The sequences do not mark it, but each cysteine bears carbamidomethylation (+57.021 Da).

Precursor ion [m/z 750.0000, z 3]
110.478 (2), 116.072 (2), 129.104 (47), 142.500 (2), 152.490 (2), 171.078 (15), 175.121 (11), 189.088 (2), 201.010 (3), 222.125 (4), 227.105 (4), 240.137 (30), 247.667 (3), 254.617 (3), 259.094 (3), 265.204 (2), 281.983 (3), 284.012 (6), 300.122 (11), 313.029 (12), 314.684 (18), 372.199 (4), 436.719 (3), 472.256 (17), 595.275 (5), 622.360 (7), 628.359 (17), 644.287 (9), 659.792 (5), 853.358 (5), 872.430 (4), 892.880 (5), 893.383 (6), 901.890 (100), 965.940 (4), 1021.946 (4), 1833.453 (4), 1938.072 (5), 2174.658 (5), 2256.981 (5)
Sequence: STEKPEEEEAMDEDRPAER [almost certain, 99%]
Formula: C89H142N26O40S
Monoisotopic mass: 2246.9597 Da
Intensity explained: 61%
Bonds covered: 11 of 18
Protein: Visual system homeobox 2 (VSX2, P58304)
Position in protein: 333-351
Taxon: Homo sapiens
Labelled peaks: 901.890 is y15^2, 314.684 is y5^2, 472.256 is y4, 628.359 is y5, 171.078 is b2-H2O, 300.122 is b3-H2O, 175.121 is y1, 893.383 is y15-NH3^2, 595.275 is y10^2, 659.792 is y11^2, 853.358 is y14^2, 892.880 is y15-H2O^2, 872.430 is y7, 965.940 is y16^2, 1021.946 is y17-NH3^2, 227.105 is internal PE, 372.199 is y6^2, 436.719 is y7^2, 259.094 is internal EE, 189.088 is b2

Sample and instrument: The sample was sourced from Homo sapiens. Digested with trypsin. The method of fragmentation was HCD.